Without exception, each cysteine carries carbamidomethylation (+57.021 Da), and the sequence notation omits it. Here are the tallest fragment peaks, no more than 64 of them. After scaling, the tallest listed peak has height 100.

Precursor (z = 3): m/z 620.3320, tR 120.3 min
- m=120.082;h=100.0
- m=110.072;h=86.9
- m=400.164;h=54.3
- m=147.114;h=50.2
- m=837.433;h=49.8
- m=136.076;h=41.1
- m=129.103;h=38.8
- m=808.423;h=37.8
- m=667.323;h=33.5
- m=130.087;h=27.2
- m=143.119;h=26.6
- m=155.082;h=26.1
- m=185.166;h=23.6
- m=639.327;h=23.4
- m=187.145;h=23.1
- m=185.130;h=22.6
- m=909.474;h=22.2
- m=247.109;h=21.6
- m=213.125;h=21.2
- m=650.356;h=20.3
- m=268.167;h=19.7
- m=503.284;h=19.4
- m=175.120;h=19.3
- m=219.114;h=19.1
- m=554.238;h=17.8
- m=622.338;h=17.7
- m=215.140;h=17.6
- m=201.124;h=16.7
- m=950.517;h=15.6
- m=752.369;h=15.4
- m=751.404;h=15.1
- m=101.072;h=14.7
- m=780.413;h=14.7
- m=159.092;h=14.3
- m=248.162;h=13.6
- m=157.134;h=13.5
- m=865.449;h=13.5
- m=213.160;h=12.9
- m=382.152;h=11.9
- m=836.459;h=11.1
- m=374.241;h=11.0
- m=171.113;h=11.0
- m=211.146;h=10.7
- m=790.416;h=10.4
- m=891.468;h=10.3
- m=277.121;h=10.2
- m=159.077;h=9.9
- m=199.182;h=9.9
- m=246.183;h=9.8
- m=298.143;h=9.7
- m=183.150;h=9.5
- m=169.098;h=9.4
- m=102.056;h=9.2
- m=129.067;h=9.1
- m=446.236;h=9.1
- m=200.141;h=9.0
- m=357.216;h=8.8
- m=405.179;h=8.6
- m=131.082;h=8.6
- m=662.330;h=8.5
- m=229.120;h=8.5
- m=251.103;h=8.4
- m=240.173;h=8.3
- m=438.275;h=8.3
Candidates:
1) DFHPGIIGLTGTFEQVK, 99%
Mods: none
Formula: C86H131N21O25
Theoretical neutral mass: 1857.9625 Da
Precursor mass error: +6.3 ppm
Matched intensity: 69%
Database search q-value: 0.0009
From protein: Cu-binding protein (SCO1, A0A1D8PTX2)
Residues: 203-219
Annotated peaks:
- m=120.082;h=100.0 (F immonium)
- m=110.072;h=86.9 (H immonium)
- m=400.164;h=54.3 (b3)
- m=147.114;h=50.2 (y1)
- m=837.433;h=49.8 (b8)
- m=136.076;h=41.1 (unassigned)
- m=129.103;h=38.8 (y1-H2O)
- m=808.423;h=37.8 (y7)
- m=667.323;h=33.5 (b6)
- m=130.087;h=27.2 (y1-NH3)
- m=143.119;h=26.6 (int. GI-CO)
- m=155.082;h=26.1 (int. PG)
- m=185.166;h=23.6 (unassigned)
- m=639.327;h=23.4 (a6)
- m=187.145;h=23.1 (int. LT-CO)
- m=185.130;h=22.6 (unassigned)
- m=909.474;h=22.2 (y8)
- m=247.109;h=21.6 (unassigned)
- m=213.125;h=21.2 (unassigned)
- m=650.356;h=20.3 (y5)
- m=268.167;h=19.7 (int. PGI)
- m=503.284;h=19.4 (y4)
- m=175.120;h=19.3 (unassigned)
- m=219.114;h=19.1 (unassigned)
- m=554.238;h=17.8 (b5)
- m=622.338;h=17.7 (unassigned)
- m=215.140;h=17.6 (int. LT)
- m=201.124;h=16.7 (unassigned)
- m=950.517;h=15.6 (b9)
- m=752.369;h=15.4 (unassigned)
- m=751.404;h=15.1 (y6)
- m=101.072;h=14.7 (Q immonium)
- m=780.413;h=14.7 (b7)
- m=159.092;h=14.3 (unassigned)
- m=248.162;h=13.6 (unassigned)
- m=157.134;h=13.5 (unassigned)
- m=865.449;h=13.5 (unassigned)
- m=213.160;h=12.9 (unassigned)
- m=382.152;h=11.9 (b3-H2O)
- m=836.459;h=11.1 (unassigned)
- m=374.241;h=11.0 (y3)
- m=171.113;h=11.0 (int. GI)
- m=211.146;h=10.7 (unassigned)
- m=790.416;h=10.4 (y7-H2O)
- m=891.468;h=10.3 (y8-H2O)
- m=277.121;h=10.2 (int. FE)
- m=159.077;h=9.9 (int. TG)
- m=199.182;h=9.9 (unassigned)
- m=246.183;h=9.8 (y2)
- m=298.143;h=9.7 (unassigned)
- m=183.150;h=9.5 (unassigned)
- m=169.098;h=9.4 (unassigned)
- m=102.056;h=9.2 (E immonium)
- m=129.067;h=9.1 (unassigned)
- m=446.236;h=9.1 (y8-H2O^2)
- m=200.141;h=9.0 (unassigned)
- m=357.216;h=8.8 (y3-NH3)
- m=405.179;h=8.6 (int. FEQ)
- m=131.082;h=8.6 (int. TG-CO)
- m=662.330;h=8.5 (unassigned)
- m=229.120;h=8.5 (unassigned)
- m=251.103;h=8.4 (unassigned)
- m=240.173;h=8.3 (unassigned)
- m=438.275;h=8.3 (int. PGIIG)

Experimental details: This sample is of Candida albicans origin. Recorded for this sample: material: isolated mitochondria; extract: FASP trypsin digest. Cleavage enzyme: trypsin. Tandem mass spectra were obtained on LTQ Orbitrap Elite by means of HCD fragmentation.